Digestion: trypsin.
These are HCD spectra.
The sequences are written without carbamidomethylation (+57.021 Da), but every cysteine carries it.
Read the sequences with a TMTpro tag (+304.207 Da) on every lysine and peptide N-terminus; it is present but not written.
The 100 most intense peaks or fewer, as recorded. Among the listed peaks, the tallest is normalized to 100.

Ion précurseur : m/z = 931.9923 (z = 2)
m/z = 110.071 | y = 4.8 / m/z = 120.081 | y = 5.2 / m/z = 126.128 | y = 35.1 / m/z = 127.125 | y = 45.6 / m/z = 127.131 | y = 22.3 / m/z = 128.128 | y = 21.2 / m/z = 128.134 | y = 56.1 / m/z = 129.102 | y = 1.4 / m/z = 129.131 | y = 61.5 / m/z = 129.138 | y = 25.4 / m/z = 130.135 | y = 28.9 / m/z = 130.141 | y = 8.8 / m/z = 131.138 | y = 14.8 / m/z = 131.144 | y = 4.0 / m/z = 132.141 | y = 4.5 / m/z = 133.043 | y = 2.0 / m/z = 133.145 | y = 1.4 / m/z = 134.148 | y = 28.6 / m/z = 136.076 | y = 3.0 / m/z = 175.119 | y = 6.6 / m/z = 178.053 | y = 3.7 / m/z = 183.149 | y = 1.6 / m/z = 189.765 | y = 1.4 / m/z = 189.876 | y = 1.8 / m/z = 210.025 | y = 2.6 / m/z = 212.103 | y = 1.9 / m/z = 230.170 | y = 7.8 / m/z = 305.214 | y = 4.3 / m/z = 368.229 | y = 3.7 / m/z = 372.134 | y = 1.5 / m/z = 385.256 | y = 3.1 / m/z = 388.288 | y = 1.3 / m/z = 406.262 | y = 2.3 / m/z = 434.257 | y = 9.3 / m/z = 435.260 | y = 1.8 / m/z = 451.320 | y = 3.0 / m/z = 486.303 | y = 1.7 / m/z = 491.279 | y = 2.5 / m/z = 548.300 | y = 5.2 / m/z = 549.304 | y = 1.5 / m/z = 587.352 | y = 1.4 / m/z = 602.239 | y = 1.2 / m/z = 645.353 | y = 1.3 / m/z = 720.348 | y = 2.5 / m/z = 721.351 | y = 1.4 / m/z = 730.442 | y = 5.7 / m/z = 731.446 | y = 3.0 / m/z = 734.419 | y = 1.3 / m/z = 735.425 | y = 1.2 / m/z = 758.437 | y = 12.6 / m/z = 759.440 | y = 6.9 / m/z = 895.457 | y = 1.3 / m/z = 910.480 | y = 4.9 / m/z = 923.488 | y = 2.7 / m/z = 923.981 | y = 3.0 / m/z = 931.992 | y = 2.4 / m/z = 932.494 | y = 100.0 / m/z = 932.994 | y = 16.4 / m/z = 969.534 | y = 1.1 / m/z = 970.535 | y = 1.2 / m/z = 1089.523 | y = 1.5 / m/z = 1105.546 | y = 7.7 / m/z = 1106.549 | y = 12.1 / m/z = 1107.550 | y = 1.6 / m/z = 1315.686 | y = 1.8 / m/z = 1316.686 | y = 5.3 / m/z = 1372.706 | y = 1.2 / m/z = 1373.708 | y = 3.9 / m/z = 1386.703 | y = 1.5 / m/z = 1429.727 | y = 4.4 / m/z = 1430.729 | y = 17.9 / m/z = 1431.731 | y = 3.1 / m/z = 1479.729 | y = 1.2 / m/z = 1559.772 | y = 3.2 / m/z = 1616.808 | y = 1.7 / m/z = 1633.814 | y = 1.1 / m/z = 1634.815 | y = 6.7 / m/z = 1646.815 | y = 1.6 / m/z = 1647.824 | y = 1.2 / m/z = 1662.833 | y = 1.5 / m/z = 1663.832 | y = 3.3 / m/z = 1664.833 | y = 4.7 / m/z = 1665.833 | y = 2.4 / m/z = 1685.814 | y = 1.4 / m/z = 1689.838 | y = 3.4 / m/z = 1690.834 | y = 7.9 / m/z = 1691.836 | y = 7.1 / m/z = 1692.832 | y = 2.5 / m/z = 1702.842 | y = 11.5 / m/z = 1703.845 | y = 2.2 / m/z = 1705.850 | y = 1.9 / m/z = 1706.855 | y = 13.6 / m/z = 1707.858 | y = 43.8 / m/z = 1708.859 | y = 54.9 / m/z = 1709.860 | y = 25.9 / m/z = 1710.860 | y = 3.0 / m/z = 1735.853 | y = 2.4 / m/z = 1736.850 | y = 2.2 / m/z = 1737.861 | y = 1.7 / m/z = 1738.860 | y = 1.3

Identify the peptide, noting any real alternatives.
EGGPLPNCFTTPLR (confidence 0.99)

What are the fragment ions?
175.119: y1, 385.256: y3, 486.303: y4, 587.352: y5, 734.419: y6, 1105.546: y9, 1315.686: y11, 1372.706: y12, 1429.727: y13, 434.257: b1, 491.279: b2, 548.300: b3, 645.353: b4, 758.437: b5, 969.534: b7, 368.229: y3-17, 406.262: a1, 730.442: a5, 931.992: precursor(2+), 212.103: internal-GGP, 372.134: internal-PNC, 120.081: Imm-F, 133.043: Imm-C(cam), 305.214: cleaved tag, 126.128: reporter, 127.125: reporter, 127.131: reporter, 128.128: reporter, 128.134: reporter, 129.131: reporter, 129.138: reporter, 130.135: reporter, 130.141: reporter, 131.138: reporter, 131.144: reporter, 132.141: reporter, 133.145: reporter, 134.148: reporter, 435.260: b1 isotope, 549.304: b3 isotope, 731.446: a5 isotope, 735.425: y6 isotope, 759.440: b5 isotope, 970.535: b7 isotope

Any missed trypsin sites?
None present.

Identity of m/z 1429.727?
m/z 1429.727 is assigned as y13, that is, the last 13 residues (GGPLPNCFTTPLR), charge 1+.

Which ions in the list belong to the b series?
b1, b2, b3, b4, b5 and b7.